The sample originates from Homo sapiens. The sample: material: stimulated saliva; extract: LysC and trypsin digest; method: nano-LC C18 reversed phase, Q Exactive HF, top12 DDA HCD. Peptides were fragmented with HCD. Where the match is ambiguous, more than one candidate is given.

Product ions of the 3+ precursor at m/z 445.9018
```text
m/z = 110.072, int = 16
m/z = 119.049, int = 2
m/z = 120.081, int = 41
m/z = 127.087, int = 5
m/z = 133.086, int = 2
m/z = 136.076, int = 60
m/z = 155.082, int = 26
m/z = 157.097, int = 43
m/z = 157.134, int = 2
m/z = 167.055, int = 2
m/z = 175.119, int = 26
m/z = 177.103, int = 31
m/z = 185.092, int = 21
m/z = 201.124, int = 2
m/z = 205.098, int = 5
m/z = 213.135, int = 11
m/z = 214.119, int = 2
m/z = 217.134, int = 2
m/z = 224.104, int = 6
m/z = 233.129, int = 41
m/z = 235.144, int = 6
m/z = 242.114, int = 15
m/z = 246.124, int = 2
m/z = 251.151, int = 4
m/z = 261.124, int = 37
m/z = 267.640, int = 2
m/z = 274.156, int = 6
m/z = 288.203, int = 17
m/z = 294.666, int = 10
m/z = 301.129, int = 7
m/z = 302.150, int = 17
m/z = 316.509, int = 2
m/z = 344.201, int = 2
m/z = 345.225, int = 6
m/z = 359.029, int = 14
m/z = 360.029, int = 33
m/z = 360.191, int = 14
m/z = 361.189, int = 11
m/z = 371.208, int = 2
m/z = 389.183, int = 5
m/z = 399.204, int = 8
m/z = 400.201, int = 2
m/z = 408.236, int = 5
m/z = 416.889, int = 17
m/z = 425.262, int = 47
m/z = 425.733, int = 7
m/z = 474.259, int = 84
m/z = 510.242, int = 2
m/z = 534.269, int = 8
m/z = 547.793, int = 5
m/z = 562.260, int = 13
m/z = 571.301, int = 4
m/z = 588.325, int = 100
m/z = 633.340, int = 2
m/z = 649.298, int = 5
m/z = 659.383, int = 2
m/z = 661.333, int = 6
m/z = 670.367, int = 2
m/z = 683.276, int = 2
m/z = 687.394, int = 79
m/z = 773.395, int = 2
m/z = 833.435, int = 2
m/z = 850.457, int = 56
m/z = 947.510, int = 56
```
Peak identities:
imm H: 110.072
imm F: 120.081
int PG-CO: 127.087
imm Y: 136.076
int PG: 155.082
a2: 157.097
y1: 175.119
int GF-CO: 177.103
b2: 185.092
int GF: 205.098
y3++: 213.135
a3: 214.119
b3-H2O: 224.104
int PY-CO: 233.129
b3: 242.114
int HI: 251.151
int PY: 261.124
y2: 288.203
y4++: 294.666
int YH: 301.129
int PGF: 302.150
y5++: 344.201
int PYV: 360.191
a4: 361.189
b4: 389.183
int PGFP: 399.204
int VYH: 400.201
y3-NH3: 408.236
y10+++: 416.889
y3: 425.262
y6++: 425.733
y7++: 474.259
y8++: 547.793
y4-NH3: 571.301
y4: 588.325
b6: 649.298
int PGFPYV: 661.333
y5-NH3: 670.367
y5: 687.394
int PYVYHI: 773.395
y6-NH3: 833.435
y6: 850.457
y7: 947.510
Call: SPGFPYVYHIR (99%)
Mods: none | Elemental formula: C65H90N16O15 | Bonds covered: 10 of 10 | Protein: Proline-rich protein 27 (PRR27, Q6MZM9) | Residues: 81-91 | Measured neutral mass: 1334.684 Da